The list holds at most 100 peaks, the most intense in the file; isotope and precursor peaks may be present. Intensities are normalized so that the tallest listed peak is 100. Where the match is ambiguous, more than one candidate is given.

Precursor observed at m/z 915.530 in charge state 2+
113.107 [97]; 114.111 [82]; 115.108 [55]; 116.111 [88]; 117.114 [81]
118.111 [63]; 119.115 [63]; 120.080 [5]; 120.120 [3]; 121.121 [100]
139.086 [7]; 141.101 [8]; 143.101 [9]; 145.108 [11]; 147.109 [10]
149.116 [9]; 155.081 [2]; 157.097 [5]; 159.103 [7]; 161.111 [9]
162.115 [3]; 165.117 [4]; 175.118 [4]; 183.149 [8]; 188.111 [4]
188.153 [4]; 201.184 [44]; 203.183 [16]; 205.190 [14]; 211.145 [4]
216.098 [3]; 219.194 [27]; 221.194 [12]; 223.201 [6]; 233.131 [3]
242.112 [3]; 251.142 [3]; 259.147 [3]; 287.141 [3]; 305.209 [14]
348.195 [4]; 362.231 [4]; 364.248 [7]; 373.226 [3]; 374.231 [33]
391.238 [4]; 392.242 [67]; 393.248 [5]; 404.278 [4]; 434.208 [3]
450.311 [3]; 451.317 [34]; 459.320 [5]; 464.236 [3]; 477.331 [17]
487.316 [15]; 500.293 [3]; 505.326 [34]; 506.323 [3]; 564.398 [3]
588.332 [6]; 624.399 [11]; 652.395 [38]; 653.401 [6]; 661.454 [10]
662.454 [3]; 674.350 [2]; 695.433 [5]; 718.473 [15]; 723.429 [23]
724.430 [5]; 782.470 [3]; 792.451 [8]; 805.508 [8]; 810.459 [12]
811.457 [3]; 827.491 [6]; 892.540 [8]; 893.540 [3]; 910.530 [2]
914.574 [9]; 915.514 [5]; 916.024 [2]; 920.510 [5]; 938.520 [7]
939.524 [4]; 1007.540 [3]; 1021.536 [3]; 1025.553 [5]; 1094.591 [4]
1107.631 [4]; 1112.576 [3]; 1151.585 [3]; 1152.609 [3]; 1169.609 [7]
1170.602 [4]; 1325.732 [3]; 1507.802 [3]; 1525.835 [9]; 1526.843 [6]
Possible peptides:
1. [iTRAQ8plex]-SIFASQSSGPLK[iTRAQ8plex]: confident
Modified residues: an iTRAQ 8-plex tag on the N-terminus and an iTRAQ 8-plex tag on K12; Chemical formula: C68[13C]14H136N20[15N]2O24; Calculated mass: 1829.0508 Da; Explained intensity: 75%; Bond coverage: 11 of 11; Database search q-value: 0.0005; From protein: Uncharacterized protein (PTTT1_LOCUS33280, A0A8J9T042); Protein's organism: Phaeodactylum tricornutum
Ions assigned: 451.317 [y1], 564.398 [y2], 661.454 [y3], 718.473 [y4], 805.508 [y5], 892.540 [y6], 1107.631 [y8], 1325.732 [y10], 392.242 [b1], 505.326 [b2], 652.395 [b3], 723.429 [b4], 810.459 [b5], 938.520 [b6], 1025.553 [b7], 1112.576 [b8], 1169.609 [b9], 487.316 [b2-H2O], 792.451 [b5-H2O], 920.510 [b6-H2O], 1007.540 [b7-H2O], 1094.591 [b8-H2O], 1151.585 [b9-H2O], 364.248 [a1], 477.331 [a2], 624.399 [a3], 695.433 [a4], 782.470 [a5], 910.530 [a6], 155.081 [internal GP], 183.149 [internal PL-CO], 211.145 [internal PL], 216.098 [internal SQ], 242.112 [internal SGP], 305.209 [cleaved tag], 113.107 [reporter ion], 114.111 [reporter ion], 115.108 [reporter ion], 116.111 [reporter ion], 117.114 [reporter ion], 118.111 [reporter ion], 119.115 [reporter ion], 120.120 [reporter ion], 121.121 [reporter ion], 393.248 [b1 iso1], 653.401 [b3 iso1], 662.454 [y3 iso1], 724.430 [b4 iso1], 811.457 [b5 iso1], 893.540 [y6 iso1], 939.524 [b6 iso1], 1170.602 [b9 iso1]

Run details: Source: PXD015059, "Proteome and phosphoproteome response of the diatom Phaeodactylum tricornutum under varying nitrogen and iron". The sample under study is from Phaeodactylum tricornutum. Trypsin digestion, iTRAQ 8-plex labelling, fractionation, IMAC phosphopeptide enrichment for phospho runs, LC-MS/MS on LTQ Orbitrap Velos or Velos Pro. The sample: material: cells. Proteins were digested with trypsin. The spectra were recorded on LTQ Orbitrap Velos.